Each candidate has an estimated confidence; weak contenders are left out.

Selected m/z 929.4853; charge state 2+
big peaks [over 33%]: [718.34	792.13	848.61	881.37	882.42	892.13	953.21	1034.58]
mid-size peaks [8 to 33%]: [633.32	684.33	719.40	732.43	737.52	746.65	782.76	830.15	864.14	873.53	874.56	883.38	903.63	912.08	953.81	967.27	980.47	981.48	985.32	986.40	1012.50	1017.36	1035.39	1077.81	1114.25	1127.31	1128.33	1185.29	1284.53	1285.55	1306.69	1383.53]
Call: AEAAIEVETAEAVVQAISG - 0.90
Modifications: none | Calculated mass: 1856.9367 Da | Matched intensity: 15% | Backbone bonds with an ion: 6 of 18 | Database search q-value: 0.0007 | Organism: Bemisia tabaci | Observed mass: 1856.956 Da | Residues whose order the peaks leave open: A1-V7, E8-A10, Q15-G19
Fragment annotation: b7 (684.33), b10-18 (967.27), b10 (985.32), b10 isotope (986.40), b11 (1114.25), b12 (1185.29), b13 (1284.53), b13 isotope (1285.55), b14 (1383.53)

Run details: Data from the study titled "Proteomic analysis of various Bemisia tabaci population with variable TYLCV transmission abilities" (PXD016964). The origin of the sample is Bemisia tabaci. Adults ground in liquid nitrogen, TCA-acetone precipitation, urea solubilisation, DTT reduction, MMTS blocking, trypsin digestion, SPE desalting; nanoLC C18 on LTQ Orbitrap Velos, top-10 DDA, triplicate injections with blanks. The protease here was trypsin. Recorded on LTQ Orbitrap Velos. Low-resolution MS/MS; allow 0.5 m/z on fragment masses.